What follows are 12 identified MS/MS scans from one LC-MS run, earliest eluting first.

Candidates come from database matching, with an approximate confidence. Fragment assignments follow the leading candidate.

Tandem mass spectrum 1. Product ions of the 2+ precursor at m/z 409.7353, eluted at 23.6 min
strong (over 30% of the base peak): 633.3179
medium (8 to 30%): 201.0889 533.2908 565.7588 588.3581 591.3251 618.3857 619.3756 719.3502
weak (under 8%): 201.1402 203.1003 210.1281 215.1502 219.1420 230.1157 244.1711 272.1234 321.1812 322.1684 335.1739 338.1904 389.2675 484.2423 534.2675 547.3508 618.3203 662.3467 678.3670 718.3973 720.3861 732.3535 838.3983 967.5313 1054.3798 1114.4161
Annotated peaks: y3 +SSK = 321.1812; y5 +LI = 547.3508; y6 +A = 618.3857; b2 +AE = 201.0889; b3 +A = 272.1234
Putative IDs:
1) AEALISSK (90%)
PTMs: none; Chemical formula: C35H63N9O13; Bonds covered: 3 of 7; Order not shown by the fragments: A1-E2, S6-K8

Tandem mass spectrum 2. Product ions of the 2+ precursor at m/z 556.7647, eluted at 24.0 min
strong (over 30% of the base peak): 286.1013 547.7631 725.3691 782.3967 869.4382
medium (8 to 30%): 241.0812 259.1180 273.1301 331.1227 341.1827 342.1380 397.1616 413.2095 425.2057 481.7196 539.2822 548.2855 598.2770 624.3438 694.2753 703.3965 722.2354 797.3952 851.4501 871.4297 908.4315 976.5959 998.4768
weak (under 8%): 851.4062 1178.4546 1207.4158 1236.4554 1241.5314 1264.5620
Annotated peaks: y5 = 624.3438; y6 +T = 725.3691; y7 +G = 782.3967; y8 +S = 869.4382; y9 +E = 998.4768; b4 = 331.1227; parent-H2O²⁺ = 547.7631
Putative IDs:
1) GGESGTNSYIK (99%)
PTMs: none; Chemical formula: C46H73N13O19; Bonds covered: 5 of 10; Order not shown by the fragments: N7-K11

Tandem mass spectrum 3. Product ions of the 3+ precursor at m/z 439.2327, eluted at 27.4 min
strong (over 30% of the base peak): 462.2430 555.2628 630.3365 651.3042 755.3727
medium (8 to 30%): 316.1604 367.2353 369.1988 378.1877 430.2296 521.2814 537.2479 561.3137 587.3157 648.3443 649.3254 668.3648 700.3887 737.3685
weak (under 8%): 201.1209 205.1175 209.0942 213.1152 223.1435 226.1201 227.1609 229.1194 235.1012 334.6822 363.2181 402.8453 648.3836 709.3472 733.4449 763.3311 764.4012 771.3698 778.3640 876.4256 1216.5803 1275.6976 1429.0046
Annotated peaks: y3 +GHR = 369.1988; y5 +DA = 555.2628; y6²⁺ +I = 334.6822; y7 +S = 755.3727; y7²⁺ = 378.1877; b5 = 462.2430; b6 +V = 561.3137; b7 +S = 648.3443; y5-H2O = 537.2479; y7-H2O = 737.3685; b7-H2O = 630.3365; internal SI = 201.1209; internal ID = 229.1194; internal PVAV = 367.2353
Putative IDs:
1) HGPVAVSIDAGHR (90%)
PTMs: none; Chemical formula: C56H90N20O17; Bonds covered: 5 of 12; Order not shown by the fragments: H1-A5, D9-A10, G11-R13

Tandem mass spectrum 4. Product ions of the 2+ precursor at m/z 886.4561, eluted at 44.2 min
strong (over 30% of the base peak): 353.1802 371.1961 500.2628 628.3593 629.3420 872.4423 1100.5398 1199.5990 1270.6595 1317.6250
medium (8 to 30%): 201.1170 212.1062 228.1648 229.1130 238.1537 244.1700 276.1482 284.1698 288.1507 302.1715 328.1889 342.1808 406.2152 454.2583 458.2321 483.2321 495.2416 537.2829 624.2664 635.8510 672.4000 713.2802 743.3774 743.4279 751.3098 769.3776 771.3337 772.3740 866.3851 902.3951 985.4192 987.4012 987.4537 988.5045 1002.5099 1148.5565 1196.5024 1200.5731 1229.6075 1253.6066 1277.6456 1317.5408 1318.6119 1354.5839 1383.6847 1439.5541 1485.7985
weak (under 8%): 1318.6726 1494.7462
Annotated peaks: y4 = 500.2628; y5 +K = 628.3593; y6 +D = 743.3774; y7 +E = 872.4423; y8 +D = 987.4537; y9 +I = 1100.5398; y10 +V = 1199.5990; y11 +A = 1270.6595; b3 +SIS = 288.1507; b7 = 672.4000; y4-NH3 = 483.2321; y11-NH3 = 1253.6066; b4-H2O = 371.1961; internal PN = 212.1062; internal IST = 302.1715; internal VID = 328.1889
Putative IDs:
1) SISTIAVIDEDKPNNR (90%)
PTMs: none; Chemical formula: C74H126N22O28; Bonds covered: 9 of 15; Order not shown by the fragments: S1-S3, T4-I5, P13-R16

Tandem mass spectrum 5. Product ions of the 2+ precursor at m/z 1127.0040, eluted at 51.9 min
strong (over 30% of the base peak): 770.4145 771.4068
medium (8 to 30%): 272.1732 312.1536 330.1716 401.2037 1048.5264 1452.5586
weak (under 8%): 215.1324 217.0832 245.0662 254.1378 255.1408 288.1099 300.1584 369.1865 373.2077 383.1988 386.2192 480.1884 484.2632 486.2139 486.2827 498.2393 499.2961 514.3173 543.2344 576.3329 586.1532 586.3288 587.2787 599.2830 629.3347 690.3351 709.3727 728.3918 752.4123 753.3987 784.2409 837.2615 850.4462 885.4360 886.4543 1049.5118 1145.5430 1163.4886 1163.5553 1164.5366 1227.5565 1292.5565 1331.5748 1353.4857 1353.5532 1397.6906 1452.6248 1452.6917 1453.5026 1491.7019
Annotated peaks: y2 +PR = 272.1732; y3 +N = 386.2192; y4 +I = 499.2961; y5 +S = 586.3288; y7 +PS = 770.4145; y8 +D = 885.4360; y9 +Y = 1048.5264; y10 +D = 1163.5553; y11 +E = 1292.5565; y12 +C[+57.0215] = 1452.6248; b3 +LTD = 330.1716; b4 +A = 401.2037; y2-NH3 = 255.1408; y3-NH3 = 369.1865; y7-H2O = 752.4123; y7-NH3 = 753.3987; y10-H2O = 1145.5430; b3-H2O = 312.1536; b4-H2O = 383.1988; a4 = 373.2077; internal TD = 217.0832; internal DAI = 300.1584
Putative IDs:
1) LTDAIDATC[+57.0215]EDYDPSSINPR (99%)
PTMs: carbamidomethylation on C9; Chemical formula: C93H145N25O38S; Bonds covered: 12 of 19; Order not shown by the fragments: L1-D3, I5-T8, P14-S15, P19-R20

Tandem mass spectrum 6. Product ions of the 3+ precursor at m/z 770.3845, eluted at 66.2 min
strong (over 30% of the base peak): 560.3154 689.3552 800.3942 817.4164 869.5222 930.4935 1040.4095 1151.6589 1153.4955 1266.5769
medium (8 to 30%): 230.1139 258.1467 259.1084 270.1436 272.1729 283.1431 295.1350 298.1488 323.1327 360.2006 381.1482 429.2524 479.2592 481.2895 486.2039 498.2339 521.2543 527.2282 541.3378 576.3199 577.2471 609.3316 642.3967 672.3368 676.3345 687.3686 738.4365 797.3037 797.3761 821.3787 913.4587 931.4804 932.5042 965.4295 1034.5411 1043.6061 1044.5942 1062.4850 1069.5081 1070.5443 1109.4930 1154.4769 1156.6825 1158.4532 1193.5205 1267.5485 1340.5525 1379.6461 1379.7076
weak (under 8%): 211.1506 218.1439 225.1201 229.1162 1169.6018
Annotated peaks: y5 = 560.3154; y6 +E = 689.3552; y7 +Q = 817.4164; y8 +L = 930.4935; y10 +LL = 1156.6825; b3 +[-17.0265]-QNP = 323.1327; b4 +Y = 486.2039; b9 = 1040.4095; b10 +L = 1153.4955; b10²⁺ = 577.2471; b11 +L = 1266.5769; b12 +L = 1379.6461; y6-NH3 = 672.3368; y7-NH3 = 800.3942; y8-NH3 = 913.4587; a3 = 295.1350
Putative IDs:
1) [-17.0265]-QNPYSSHENLLLLQETNAVR (90%)
PTMs: cyclisation to pyroglutamate on the N-terminus; Chemical formula: C100H157N29O34; Bonds covered: 9 of 19; Order not shown by the fragments: Q1-P3, S5-N9, T16-R20

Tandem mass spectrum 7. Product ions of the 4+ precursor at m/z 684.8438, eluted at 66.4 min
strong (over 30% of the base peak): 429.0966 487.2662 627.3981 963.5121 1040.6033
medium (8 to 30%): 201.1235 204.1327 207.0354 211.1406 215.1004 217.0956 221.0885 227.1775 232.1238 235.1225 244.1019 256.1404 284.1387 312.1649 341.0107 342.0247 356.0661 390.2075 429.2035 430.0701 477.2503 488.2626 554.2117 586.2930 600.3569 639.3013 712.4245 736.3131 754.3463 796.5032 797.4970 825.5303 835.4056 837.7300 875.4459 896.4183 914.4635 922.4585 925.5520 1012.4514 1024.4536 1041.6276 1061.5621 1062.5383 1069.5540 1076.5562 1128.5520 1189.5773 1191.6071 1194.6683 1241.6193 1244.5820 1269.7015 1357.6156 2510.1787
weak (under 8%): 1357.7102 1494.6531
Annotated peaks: y2 +GK = 204.1327; y3 +W = 390.2075; y4 +P = 487.2662; y5 +I = 600.3569; y8 +PHE = 963.5121; y14³⁺ = 586.2930; y15²⁺ +S = 922.4585; y21 = 2510.1787; b2 +LI = 227.1775; b8-H2O = 875.4459; b10-H2O = 1061.5621
Putative IDs:
1) LIVDDHSISVFQC[+57.0215]MKPHEIPWGK (90%)
PTMs: carbamidomethylation on C13; Chemical formula: C124H190N32O34S2; Bonds covered: 8 of 22; Order not shown by the fragments: V3-I8, V10-K15, P16-E18, G22-K23

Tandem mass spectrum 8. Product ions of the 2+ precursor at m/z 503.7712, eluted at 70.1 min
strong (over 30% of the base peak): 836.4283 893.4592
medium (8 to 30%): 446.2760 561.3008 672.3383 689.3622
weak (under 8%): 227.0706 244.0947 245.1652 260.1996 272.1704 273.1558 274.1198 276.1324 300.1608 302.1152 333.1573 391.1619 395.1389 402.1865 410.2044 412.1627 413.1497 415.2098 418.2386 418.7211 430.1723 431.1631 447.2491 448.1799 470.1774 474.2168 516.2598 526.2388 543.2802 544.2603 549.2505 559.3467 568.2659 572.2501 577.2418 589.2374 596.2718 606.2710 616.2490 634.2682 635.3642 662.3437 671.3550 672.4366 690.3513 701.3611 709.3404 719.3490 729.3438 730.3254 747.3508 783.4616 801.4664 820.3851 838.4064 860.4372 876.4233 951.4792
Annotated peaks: y2 +LK = 260.1996; y3 +W = 446.2760; y4 +D = 561.3008; y5 +Q = 689.3622; y6 +F = 836.4283; y6²⁺ = 418.7211; y7 +G = 893.4592; b6 = 747.3508; b7 +L = 860.4372; y5-H2O = 671.3550; y5-NH3 = 672.3383; y6-NH3²⁺ = 410.2044; y7-NH3 = 876.4233; b6-H2O = 729.3438; b6-NH3 = 730.3254; internal QD = 244.0947; internal DW-CO = 274.1198; internal DW = 302.1152; internal GFQ = 333.1573; internal FQD = 391.1619; internal QDW = 430.1723; internal FQDW = 577.2418
Putative IDs:
1) LGFQDWLK (99%)
PTMs: none; Chemical formula: C49H71N11O12; Bonds covered: 7 of 7; Order not shown by the fragments: none

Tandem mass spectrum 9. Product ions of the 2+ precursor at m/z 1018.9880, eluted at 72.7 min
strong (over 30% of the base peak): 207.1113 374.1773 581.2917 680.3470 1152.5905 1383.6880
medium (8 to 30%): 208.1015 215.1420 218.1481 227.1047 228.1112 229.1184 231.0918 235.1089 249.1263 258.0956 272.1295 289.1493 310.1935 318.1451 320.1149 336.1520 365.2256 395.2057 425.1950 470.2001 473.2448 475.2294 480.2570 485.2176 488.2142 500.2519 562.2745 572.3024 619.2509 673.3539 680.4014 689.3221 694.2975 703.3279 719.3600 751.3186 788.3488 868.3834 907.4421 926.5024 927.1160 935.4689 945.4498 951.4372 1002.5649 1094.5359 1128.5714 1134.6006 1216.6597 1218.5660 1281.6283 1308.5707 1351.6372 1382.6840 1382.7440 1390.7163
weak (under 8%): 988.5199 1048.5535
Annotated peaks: y2 +AK = 218.1481; y3 +F = 365.2256; y5 +TD = 581.2917; y8 +FVV = 926.5024; y10 +PE = 1152.5905; y11 +E = 1281.6283; y12 +T = 1382.6840; b2 +SF = 235.1089; b3 +T = 336.1520; y10-H2O = 1134.6006; b3-H2O = 318.1451; a2 = 207.1113; internal PEFVV = 572.3024; internal PEFVVT = 673.3539
Putative IDs:
1) SFTTSMTEPEFVVTDFAK (90%)
PTMs: none; Chemical formula: C92H137N19O31S; Bonds covered: 9 of 17; Order not shown by the fragments: S1-F2, T4-M6, P9-E10, F11-V13, T14-D15, A17-K18

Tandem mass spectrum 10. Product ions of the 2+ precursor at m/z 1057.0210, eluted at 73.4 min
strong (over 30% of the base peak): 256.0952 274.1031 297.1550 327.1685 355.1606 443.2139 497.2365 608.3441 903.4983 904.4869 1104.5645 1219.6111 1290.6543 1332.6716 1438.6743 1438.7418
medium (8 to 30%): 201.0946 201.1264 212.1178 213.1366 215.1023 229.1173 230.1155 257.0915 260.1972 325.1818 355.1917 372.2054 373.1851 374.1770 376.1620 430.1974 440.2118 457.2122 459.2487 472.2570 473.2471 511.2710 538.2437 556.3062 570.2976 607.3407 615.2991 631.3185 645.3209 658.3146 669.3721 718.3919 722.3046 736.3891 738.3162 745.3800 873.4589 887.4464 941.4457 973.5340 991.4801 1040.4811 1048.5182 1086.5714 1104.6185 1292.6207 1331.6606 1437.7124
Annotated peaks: y2 +LK = 260.1972; y5 +AEF = 607.3407; y8 +PAQ = 903.4983; y11 +GGS = 1104.5645; y12 +D = 1219.6111; y13 +A = 1290.6543; y14 +F = 1437.7124; b3 +DAS = 274.1031; y11-H2O = 1086.5714; b3-H2O = 256.0952; b4-H2O = 355.1606; b7-H2O = 658.3146; parent-NH3²⁺ = 1048.5182; internal PAQ = 297.1550; internal PAQAE = 497.2365
Putative IDs:
1) DASVVGFFADGGSPAQAEFLK (90%)
PTMs: none; Chemical formula: C96H141N23O31; Bonds covered: 8 of 20; Order not shown by the fragments: D1-S3, V4-F7, G11-S13, P14-Q16, A17-F19, L20-K21

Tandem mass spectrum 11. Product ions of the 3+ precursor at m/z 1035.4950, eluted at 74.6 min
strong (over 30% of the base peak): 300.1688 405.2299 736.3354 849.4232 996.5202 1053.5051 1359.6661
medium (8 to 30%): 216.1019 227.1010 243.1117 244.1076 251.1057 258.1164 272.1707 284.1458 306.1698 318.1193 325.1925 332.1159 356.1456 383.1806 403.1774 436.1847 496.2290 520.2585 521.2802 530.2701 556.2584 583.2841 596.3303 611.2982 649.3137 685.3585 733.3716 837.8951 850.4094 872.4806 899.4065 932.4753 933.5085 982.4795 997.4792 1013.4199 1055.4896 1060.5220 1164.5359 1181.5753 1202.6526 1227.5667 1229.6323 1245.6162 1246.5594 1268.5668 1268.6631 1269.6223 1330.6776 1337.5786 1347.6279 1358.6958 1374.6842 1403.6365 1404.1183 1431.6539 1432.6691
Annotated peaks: y3 +MVR = 405.2299; y4 +D = 520.2585; y5 +E = 649.3137; y6 +S = 736.3354; y7 +I = 849.4232; y9 +GF = 1053.5051; y10 +Q = 1181.5753; y12 +YS = 1431.6539; b2 +LW = 300.1688; b10 = 1229.6323; b11 +E = 1358.6958; y10-NH3 = 1164.5359; b4-H2O = 530.2701; a2 = 272.1707; internal PEE = 356.1456; internal YSQG = 436.1847; y12 13C = 1432.6691
Putative IDs:
1) LWFTLDRAPEEWEYSQGFISEDMVR (90%)
PTMs: none; Chemical formula: C142H202N34O43S; Bonds covered: 11 of 24; Species: Oncorhynchus mykiss; Order not shown by the fragments: L1-W2, F3-E10, W12-E13, Y14-S15, G17-F18, M23-R25

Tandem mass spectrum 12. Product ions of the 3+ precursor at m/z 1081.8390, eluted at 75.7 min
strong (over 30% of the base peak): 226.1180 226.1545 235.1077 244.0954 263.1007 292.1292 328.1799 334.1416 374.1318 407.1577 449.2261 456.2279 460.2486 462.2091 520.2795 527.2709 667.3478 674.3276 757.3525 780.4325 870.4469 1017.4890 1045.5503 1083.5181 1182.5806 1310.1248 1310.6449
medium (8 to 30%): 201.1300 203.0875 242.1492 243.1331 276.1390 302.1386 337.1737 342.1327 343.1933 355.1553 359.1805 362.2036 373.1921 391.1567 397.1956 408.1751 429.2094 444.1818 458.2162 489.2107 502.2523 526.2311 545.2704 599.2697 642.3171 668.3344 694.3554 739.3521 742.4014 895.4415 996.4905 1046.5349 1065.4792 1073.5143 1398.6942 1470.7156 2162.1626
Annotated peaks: y4 = 362.2036; y6 +AS = 520.2795; y7 +F = 667.3478; y8 +I = 780.4325; y9 +D = 895.4415; y10 +T = 996.4905; y11 +W = 1182.5806; y19²⁺ = 1073.5143; y23²⁺ = 1310.1248; b2 +YQ = 292.1292; b3 +D = 407.1577; internal DFA = 334.1416; internal KEWT = 545.2704; internal PKEWTD = 757.3525
Putative IDs:
1) YQDFAPQFTAEFFDPKEWTDIFASSGAK (90%)
PTMs: none; Chemical formula: C153H207N33O46; Bonds covered: 11 of 27; Order not shown by the fragments: Y1-Q2, F4-A5, P6-T9, A10-E17, A23-S24, S25-K28

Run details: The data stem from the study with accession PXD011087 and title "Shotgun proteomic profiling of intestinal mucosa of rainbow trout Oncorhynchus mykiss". The biological material was derived from Oncorhynchus mykiss. Rainbow trout were bath-exposed to Yersinia ruckeri biotype 1 (CSF007-82) or biotype 2 (A7959-11), or mock-exposed to sterile broth, and the posterior intestinal mucosa was sampled to profile proteome changes. Pools of three fish form three biological replicates per group; these runs are the information-dependent acquisition runs at 3 days post exposure. Recorded for this sample: material: posterior intestinal mucosa; treatment: Yersinia ruckeri biotype 2 (A7959-11) bath exposure; time: 3 days post exposure; extract: FASP tryptic digest. Proteolysis: trypsin. Spectra from TripleTOF 5600.